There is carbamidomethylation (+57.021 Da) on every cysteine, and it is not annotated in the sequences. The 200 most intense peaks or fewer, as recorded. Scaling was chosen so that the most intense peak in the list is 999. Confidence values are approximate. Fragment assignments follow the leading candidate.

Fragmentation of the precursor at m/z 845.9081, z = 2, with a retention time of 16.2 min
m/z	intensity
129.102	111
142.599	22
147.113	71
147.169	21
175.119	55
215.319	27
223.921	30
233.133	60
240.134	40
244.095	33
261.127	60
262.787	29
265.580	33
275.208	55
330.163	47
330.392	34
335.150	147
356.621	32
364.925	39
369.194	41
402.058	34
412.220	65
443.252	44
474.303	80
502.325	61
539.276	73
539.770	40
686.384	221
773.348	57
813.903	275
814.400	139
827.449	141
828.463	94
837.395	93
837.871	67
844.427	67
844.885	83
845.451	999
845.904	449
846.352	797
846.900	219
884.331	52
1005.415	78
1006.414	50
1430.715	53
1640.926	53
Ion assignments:
y1 147.113
y2 275.208
y4 474.303
y6 686.384
b2 261.127
b9 1005.415
y1-18 129.102
a2 233.133
p-64^2 813.903
p-17^2 837.395
p^2 845.904
internal-GGE 244.095
p-64^2 M+1 814.400
b9 M+1 1006.414
Proposed peptides:
1. M[Oxidation]LGGEEEKDPDAQKK (90%)
Modified residues: oxidation on M1 | Precursor error: +8.1 ppm | Intensity explained: 33% | Cleavages seen: 5 of 14 | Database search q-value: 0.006 | Source protein: Complexin-2 (Cplx2, P84086) | Location: 19-33 | Measured neutral mass: 1689.802 Da | Order not fixed by the main ion series: M1-L2, G3-D9, P10-D11, A12-Q13

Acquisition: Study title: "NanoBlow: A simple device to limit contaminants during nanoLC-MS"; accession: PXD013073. The sample under study is from Mus musculus. Proteolytic enzyme: trypsin. Tandem mass spectra were obtained on Q Exactive by means of HCD fragmentation.